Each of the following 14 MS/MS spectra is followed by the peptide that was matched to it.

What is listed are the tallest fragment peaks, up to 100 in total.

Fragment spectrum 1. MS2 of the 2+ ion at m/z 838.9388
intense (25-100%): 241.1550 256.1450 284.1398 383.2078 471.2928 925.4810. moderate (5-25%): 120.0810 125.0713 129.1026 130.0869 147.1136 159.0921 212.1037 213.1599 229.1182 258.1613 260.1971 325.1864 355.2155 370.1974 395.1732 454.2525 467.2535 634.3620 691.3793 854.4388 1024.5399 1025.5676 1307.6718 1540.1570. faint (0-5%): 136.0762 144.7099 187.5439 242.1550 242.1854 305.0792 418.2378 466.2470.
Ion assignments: {"147.1136": "y1", "260.1971": "y2", "471.2928": "y4", "634.3620": "y5", "691.3793": "y6", "854.4388": "y7", "925.4810": "y8", "1024.5399": "y9", "1307.6718": "y11", "241.1550": "b2", "370.1974": "b3", "467.2535": "b4", "129.1026": "y1-18", "130.0869": "y1-17", "242.1854": "y2-18", "213.1599": "a2", "212.1037": "internal PN", "229.1182": "internal VE", "256.1450": "internal PW-28", "284.1398": "internal PW", "325.1864": "internal PNL", "383.2078": "internal PWV", "136.0762": "imm(Y)", "159.0921": "imm(W)"}
Proposed sequence: (+27.99)-IVEPWVAYGYPNLK
P(correct): 0.85
Alternative assignments: none of these (prob. 0.15)
Theoretical neutral mass: 1675.8610 Da; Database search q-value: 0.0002; Precursor neutral mass: 1675.863 Da

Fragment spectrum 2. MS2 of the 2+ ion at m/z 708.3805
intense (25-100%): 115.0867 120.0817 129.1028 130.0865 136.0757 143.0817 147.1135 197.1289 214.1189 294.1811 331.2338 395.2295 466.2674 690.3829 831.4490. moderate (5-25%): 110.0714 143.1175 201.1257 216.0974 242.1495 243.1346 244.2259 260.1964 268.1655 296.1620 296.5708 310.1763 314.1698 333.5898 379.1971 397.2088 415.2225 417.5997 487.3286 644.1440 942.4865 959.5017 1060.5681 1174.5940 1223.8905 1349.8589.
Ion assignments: {"147.1135": "y1", "260.1964": "y2", "331.2338": "y3", "487.3286": "y5", "831.4490": "y8", "959.5017": "y9", "1060.5681": "y10", "1174.5940": "y11", "143.0817": "b2", "242.1495": "b3", "129.1028": "y1-18", "130.0865": "y1-17", "942.4865": "y9-17", "115.0867": "a2"}
Proposed sequence: AAVNTQTNEGVAIK
P(correct): 0.99
Theoretical neutral mass: 1414.7416 Da; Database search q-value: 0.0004; Precursor neutral mass: 1414.746 Da

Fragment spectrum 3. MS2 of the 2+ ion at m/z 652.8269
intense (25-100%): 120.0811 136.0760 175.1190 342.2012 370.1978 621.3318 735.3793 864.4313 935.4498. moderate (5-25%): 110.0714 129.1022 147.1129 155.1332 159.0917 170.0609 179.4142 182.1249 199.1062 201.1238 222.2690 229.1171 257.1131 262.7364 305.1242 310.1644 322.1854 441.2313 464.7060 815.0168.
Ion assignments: {"175.1190": "y1", "322.1854": "y2", "621.3318": "y5", "735.3793": "y6", "864.4313": "y7", "935.4498": "y8", "257.1131": "b2", "370.1978": "b3", "441.2313": "b4", "229.1171": "a2", "342.2012": "a3", "199.1062": "internal PT", "120.0811": "imm(F)"}
Proposed sequence: (+27.99)-DIIAENPTTFR
P(correct): 0.90
Theoretical neutral mass: 1303.6408 Da; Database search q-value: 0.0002; Precursor neutral mass: 1303.639 Da

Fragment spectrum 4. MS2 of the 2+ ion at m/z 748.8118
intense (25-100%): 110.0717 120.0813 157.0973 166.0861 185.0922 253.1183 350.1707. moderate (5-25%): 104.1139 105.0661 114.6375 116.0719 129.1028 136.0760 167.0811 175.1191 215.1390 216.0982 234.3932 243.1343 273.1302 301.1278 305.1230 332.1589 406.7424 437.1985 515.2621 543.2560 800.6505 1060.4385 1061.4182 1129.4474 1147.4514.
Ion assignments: {"166.0861": "y1", "253.1183": "y2", "350.1707": "y3", "437.1985": "y4", "243.1343": "b2", "543.2560": "b4", "1147.4514": "b10", "332.1589": "y3-18", "1129.4474": "b10-18", "215.1390": "a2", "515.2621": "a4", "157.0973": "internal SP-28", "167.0811": "internal SP-18", "185.0922": "internal SP", "301.1278": "internal YH", "110.0717": "imm(H)", "120.0813": "imm(F)", "136.0760": "imm(Y)"}
Proposed sequence: IEYHADDTDSPSF
P(correct): 0.99
Theoretical neutral mass: 1495.6103 Da; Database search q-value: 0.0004; Precursor neutral mass: 1495.609 Da

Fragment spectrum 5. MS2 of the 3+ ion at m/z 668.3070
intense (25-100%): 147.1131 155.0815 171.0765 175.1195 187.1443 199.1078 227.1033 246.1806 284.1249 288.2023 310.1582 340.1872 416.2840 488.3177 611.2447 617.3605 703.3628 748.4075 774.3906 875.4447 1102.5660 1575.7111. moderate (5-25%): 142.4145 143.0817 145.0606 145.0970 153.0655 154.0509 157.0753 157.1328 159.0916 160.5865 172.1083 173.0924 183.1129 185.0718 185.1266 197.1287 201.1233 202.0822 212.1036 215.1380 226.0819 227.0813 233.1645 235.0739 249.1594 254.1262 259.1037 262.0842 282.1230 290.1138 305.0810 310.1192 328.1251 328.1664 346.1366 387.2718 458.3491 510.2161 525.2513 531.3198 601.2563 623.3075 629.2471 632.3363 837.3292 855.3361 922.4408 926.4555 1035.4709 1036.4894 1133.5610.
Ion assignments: {"147.1131": "y1", "246.1806": "y2", "416.2840": "y4", "531.3198": "y5", "703.3628": "y7", "774.3906": "y8", "875.4447": "y9", "1035.4709": "y10", "145.0606": "b2", "202.0822": "b3", "259.1037": "b4", "346.1366": "b5", "629.2471": "b8", "855.3361": "b10", "328.1251": "b5-18", "611.2447": "b8-18", "837.3292": "b10-18", "601.2563": "a8", "284.1249": "internal PGE", "340.1872": "internal PEI", "510.2161": "internal PGEPE"}
Proposed sequence: SGGGSPGEPEIC(+57.02)TAGDDGLVK
P(correct): 0.99
Theoretical neutral mass: 2001.8949 Da; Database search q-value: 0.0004; Precursor neutral mass: 2001.899 Da

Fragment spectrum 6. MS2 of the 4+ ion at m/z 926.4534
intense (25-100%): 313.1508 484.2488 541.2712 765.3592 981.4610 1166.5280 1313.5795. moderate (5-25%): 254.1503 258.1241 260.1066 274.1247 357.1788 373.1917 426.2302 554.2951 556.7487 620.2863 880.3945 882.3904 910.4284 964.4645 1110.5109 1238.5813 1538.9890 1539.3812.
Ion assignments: {"484.2488": "y4", "541.2712": "y5", "765.3592": "y7", "880.3945": "y8", "1166.5280": "y11", "1313.5795": "y12", "882.3904": "b9", "981.4610": "b10", "1238.5813": "b12", "258.1241": "internal WA", "260.1066": "internal C(+57.02)V", "313.1508": "internal PTN", "373.1917": "internal LC(+57.02)V", "426.2302": "internal LPTN", "554.2951": "internal PTNLGA"}
Proposed sequence: ATLDGHTDAVWALC(+57.02)VLPTNLGAIFGQTN(+0.98)SHGPPDR
P(correct): 0.90
Theoretical neutral mass: 3701.7896 Da; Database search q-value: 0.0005; Precursor neutral mass: 3701.784 Da

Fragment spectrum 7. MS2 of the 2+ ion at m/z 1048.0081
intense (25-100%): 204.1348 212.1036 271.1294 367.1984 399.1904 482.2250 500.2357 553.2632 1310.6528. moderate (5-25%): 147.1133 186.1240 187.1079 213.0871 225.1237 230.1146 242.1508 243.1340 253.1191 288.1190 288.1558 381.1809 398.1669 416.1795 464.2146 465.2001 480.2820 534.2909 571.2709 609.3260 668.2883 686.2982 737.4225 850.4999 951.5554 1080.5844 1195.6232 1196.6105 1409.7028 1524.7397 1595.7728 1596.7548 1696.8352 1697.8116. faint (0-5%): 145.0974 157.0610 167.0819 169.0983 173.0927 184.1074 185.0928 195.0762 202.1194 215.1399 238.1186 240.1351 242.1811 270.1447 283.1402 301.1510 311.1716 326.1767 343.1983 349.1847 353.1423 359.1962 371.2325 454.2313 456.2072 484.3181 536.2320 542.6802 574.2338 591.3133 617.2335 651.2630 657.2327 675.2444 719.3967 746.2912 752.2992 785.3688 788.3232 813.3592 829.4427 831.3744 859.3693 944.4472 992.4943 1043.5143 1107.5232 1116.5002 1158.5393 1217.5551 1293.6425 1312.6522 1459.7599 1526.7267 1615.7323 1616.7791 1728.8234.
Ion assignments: {"147.1133": "y1", "204.1348": "y2", "367.1984": "y3", "480.2820": "y4", "609.3260": "y5", "737.4225": "y6", "850.4999": "y7", "951.5554": "y8", "1080.5844": "y9", "1195.6232": "y10", "1310.6528": "y11", "1409.7028": "y12", "1524.7397": "y13", "1595.7728": "y14", "1696.8352": "y15", "271.1294": "b2", "399.1904": "b3", "500.2357": "b4", "571.2709": "b5", "686.2982": "b6", "785.3688": "b7", "1615.7323": "b14", "1728.8234": "b15", "186.1240": "y2-18", "187.1079": "y2-17", "349.1847": "y3-18", "591.3133": "y5-18", "1293.6425": "y11-17", "253.1191": "b2-18", "381.1809": "b3-18", "482.2250": "b4-18", "553.2632": "b5-18", "668.2883": "b6-18", "243.1340": "a2", "145.0974": "internal TA-28", "173.0927": "internal TA", "202.1194": "internal QT-28", "212.1036": "internal QT-18", "215.1399": "internal TL", "230.1146": "internal QT", "242.1508": "internal IQ", "283.1402": "internal QTA-18", "288.1190": "internal TAD", "301.1510": "internal QTA", "343.1983": "internal IQT", "371.2325": "internal LKE", "416.1795": "internal QTAD", "534.2909": "internal KEIY"}
Proposed sequence: (+27.99)-EIQTADVDDETLKEIYGK
P(correct): 0.90
Theoretical neutral mass: 2094.0005 Da; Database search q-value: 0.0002; Precursor neutral mass: 2094.002 Da

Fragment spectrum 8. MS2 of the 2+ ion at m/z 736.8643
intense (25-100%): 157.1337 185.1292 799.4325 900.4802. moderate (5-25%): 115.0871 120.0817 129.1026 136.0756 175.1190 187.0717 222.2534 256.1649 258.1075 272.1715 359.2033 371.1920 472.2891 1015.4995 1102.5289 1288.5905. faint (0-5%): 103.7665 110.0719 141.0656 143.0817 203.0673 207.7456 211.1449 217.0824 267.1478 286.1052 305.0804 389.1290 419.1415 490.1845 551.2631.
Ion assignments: {"175.1190": "y1", "272.1715": "y2", "359.2033": "y3", "472.2891": "y4", "799.4325": "y7", "900.4802": "y8", "1015.4995": "y9", "1102.5289": "y10", "1288.5905": "y12", "185.1292": "b2", "256.1649": "b3", "371.1920": "b4", "157.1337": "a2", "115.0871": "internal AA-28", "143.0817": "internal AA", "187.0717": "internal AD", "203.0673": "internal DS", "217.0824": "internal DT", "258.1075": "internal AAD", "389.1290": "internal ADSD", "419.1415": "internal DSDT"}
Proposed sequence: LAADSDTPTELSPR
P(correct): 0.99
Theoretical neutral mass: 1471.7155 Da; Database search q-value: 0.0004; Precursor neutral mass: 1471.714 Da

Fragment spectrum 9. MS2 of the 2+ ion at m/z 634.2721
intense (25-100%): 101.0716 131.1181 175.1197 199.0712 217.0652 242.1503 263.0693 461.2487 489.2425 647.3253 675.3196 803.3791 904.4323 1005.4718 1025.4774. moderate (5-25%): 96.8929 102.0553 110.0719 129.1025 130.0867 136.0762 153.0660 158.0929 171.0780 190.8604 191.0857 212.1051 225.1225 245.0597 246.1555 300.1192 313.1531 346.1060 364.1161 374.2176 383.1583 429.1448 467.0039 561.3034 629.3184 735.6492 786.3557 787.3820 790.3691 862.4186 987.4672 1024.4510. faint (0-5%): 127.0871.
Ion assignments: {"175.1197": "y1", "246.1555": "y2", "374.2176": "y3", "489.2425": "y4", "675.3196": "y5", "803.3791": "y6", "904.4323": "y7", "1005.4718": "y8", "263.0693": "b2", "364.1161": "b3", "158.0929": "y1-17", "786.3557": "y6-17", "987.4672": "y8-18", "199.0712": "b2-64", "245.0597": "b2-18", "300.1192": "b3-64", "346.1060": "b3-18", "101.0716": "imm(Q)"}
Proposed sequence: M(+15.99)DTTQWS(+27.99)QAR
P(correct): 0.85
Alternative assignments: none of these (prob. 0.15)
Theoretical neutral mass: 1266.5299 Da; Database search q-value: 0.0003; Precursor neutral mass: 1266.530 Da

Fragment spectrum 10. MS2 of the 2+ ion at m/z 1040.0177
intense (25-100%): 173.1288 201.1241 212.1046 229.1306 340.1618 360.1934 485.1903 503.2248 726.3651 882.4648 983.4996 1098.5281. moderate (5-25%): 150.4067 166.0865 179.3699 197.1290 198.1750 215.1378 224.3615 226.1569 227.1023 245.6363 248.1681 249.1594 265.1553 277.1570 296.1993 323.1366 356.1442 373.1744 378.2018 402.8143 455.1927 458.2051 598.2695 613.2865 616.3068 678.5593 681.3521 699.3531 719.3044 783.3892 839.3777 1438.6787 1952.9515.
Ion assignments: {"166.0865": "y1", "265.1553": "y2", "226.1569": "b2", "613.2865": "b5", "726.3651": "b6", "783.3892": "b7", "882.4648": "b8", "983.4996": "b9", "1098.5281": "b10", "340.1618": "internal PNQ", "356.1442": "internal PEE", "360.1934": "internal YIT-18", "373.1744": "internal GVTD", "378.2018": "internal YIT", "455.1927": "internal DPNQ", "485.1903": "internal PEEE", "503.2248": "internal PNQY", "598.2695": "internal PEEEI", "616.3068": "internal PNQYI"}
Proposed sequence: KPEEEIGVTDPNQYITVF
P(correct): 0.99
Theoretical neutral mass: 2078.0208 Da; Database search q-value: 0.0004; Precursor neutral mass: 2078.021 Da

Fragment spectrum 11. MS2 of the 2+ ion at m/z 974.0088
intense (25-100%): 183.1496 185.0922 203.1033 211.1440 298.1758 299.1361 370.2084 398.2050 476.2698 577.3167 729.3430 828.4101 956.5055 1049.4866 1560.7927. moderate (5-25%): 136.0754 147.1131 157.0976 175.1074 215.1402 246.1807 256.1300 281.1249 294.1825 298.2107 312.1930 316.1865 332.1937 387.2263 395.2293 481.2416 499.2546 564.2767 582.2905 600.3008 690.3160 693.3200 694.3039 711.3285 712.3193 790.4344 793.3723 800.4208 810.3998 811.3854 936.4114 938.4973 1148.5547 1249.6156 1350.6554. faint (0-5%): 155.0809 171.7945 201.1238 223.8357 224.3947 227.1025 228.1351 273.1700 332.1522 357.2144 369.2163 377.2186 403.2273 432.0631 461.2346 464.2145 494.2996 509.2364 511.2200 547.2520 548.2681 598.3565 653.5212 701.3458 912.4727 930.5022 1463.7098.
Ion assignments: {"147.1131": "y1", "332.1937": "y3", "461.2346": "y4", "548.2681": "y5", "711.3285": "y6", "936.4114": "y8", "1049.4866": "y9", "1148.5547": "y10", "1249.6156": "y11", "1350.6554": "y12", "1560.7927": "y14", "203.1033": "b2", "316.1865": "b3", "387.2263": "b4", "693.3200": "y6-18", "694.3039": "y6-17", "185.0922": "b2-18", "298.1758": "b3-18", "369.2163": "b4-18", "175.1074": "a2", "183.1496": "internal PL-28", "201.1238": "internal TV", "211.1440": "internal PL", "215.1402": "internal TL", "294.1825": "internal PLT-18", "312.1930": "internal PLT", "136.0754": "imm(Y)"}
Proposed sequence: TTLAPLTTVID(-18.01)QYSEGQK
P(correct): 0.85
Alternative assignments: none of these (prob. 0.15)
Theoretical neutral mass: 1945.9997 Da; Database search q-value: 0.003; Precursor neutral mass: 1946.003 Da

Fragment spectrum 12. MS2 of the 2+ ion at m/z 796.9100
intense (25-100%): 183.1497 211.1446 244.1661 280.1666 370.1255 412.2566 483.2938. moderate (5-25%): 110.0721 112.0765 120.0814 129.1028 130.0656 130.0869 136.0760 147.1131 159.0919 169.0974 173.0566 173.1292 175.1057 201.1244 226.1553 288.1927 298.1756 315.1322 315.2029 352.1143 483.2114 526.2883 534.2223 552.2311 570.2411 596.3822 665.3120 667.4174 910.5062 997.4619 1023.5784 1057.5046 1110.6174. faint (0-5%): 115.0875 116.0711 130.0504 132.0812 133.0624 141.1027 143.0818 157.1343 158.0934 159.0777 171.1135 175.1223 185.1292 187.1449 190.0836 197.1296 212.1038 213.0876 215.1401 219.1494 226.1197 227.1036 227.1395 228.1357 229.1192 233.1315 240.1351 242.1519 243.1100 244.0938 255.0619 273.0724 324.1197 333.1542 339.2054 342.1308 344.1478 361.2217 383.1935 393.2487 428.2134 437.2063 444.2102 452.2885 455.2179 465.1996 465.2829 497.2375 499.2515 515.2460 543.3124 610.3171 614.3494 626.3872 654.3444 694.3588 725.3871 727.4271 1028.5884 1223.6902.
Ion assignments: {"147.1131": "y1", "244.1661": "y2", "315.2029": "y3", "412.2566": "y4", "483.2938": "y5", "596.3822": "y6", "667.4174": "y7", "910.5062": "y9", "1023.5784": "y10", "1110.6174": "y11", "1223.6902": "y12", "273.0724": "b2", "370.1255": "b3", "483.2114": "b4", "570.2411": "b5", "129.1028": "y1-18", "130.0869": "y1-17", "226.1553": "y2-18", "227.1395": "y2-17", "298.1756": "y3-17", "255.0619": "b2-18", "352.1143": "b3-18", "465.1996": "b4-18", "552.2311": "b5-18", "665.3120": "b6-18", "342.1308": "a3", "455.2179": "a4", "141.1027": "internal AP-28", "157.1343": "internal AL-28", "169.0974": "internal AP", "173.1292": "internal LS-28", "183.1497": "internal PL-28", "185.1292": "internal AL", "201.1244": "internal LS", "211.1446": "internal PL", "227.1036": "internal EP", "229.1192": "internal LD", "240.1351": "internal APA", "244.0938": "internal DQ", "315.1322": "internal DQA", "428.2134": "internal LDQA", "444.2102": "internal SLDQ", "526.2883": "internal PLSLD", "654.3444": "internal PLSLDQ"}
Proposed sequence: (+27.99)-DEPLSLDQALAPAPK
P(correct): 0.85
Alternative assignments: none of these (prob. 0.15)
Theoretical neutral mass: 1591.8094 Da; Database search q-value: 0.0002; Precursor neutral mass: 1591.805 Da

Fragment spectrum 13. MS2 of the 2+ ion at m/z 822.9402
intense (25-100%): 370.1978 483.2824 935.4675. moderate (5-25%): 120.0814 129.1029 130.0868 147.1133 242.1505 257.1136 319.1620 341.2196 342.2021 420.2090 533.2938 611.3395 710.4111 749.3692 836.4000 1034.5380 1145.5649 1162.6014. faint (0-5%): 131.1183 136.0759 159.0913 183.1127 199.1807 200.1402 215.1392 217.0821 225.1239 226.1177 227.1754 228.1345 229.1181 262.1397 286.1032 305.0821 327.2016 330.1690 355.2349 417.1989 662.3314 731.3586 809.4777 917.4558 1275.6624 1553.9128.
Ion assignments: {"147.1133": "y1", "262.1397": "y2", "319.1620": "y3", "420.2090": "y4", "533.2938": "y5", "662.3314": "y6", "749.3692": "y7", "836.4000": "y8", "935.4675": "y9", "1034.5380": "y10", "1162.6014": "y11", "257.1136": "b2", "370.1978": "b3", "483.2824": "b4", "611.3395": "b5", "710.4111": "b6", "809.4777": "b7", "129.1029": "y1-18", "130.0868": "y1-17", "731.3586": "y7-18", "917.4558": "y9-18", "1145.5649": "y11-17", "229.1181": "a2", "342.2021": "a3", "199.1807": "internal II-28", "200.1402": "internal QV-28", "215.1392": "internal IT", "217.0821": "internal SE", "227.1754": "internal II", "228.1345": "internal QV", "242.1505": "internal LQ", "327.2016": "internal QVV", "330.1690": "internal SEI", "341.2196": "internal LQV", "355.2349": "internal ILQ", "417.1989": "internal SSEI"}
Proposed sequence: (+27.99)-DIILQVVSSEITGDK
P(correct): 0.90
Theoretical neutral mass: 1643.8618 Da; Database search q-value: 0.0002; Precursor neutral mass: 1643.866 Da

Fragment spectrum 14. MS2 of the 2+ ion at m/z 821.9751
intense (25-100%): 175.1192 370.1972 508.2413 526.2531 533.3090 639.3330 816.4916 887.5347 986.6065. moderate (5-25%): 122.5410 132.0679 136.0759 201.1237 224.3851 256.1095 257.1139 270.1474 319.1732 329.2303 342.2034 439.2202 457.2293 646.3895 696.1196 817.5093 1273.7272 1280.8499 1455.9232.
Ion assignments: {"175.1192": "y1", "319.1732": "y3", "533.3090": "y5", "646.3895": "y6", "816.4916": "y8", "887.5347": "y9", "986.6065": "y10", "257.1139": "b2", "370.1972": "b3", "457.2293": "b4", "439.2202": "b4-18", "526.2531": "b5-18", "639.3330": "b6-18", "342.2034": "a3", "201.1237": "internal IS"}
Proposed sequence: (+27.99)-DLISSLVAGLLTIGSR
P(correct): 0.90
Theoretical neutral mass: 1641.9301 Da; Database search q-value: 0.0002; Precursor neutral mass: 1641.936 Da

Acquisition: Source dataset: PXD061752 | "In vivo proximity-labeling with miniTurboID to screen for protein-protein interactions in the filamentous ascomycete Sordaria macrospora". Derived from Sordaria macrospora. The peptides result from digestion with trypsin. Acquired on Q Exactive HF. Peaks come from MaxQuant's processed lists, in which most multiply charged fragments are given as 1+.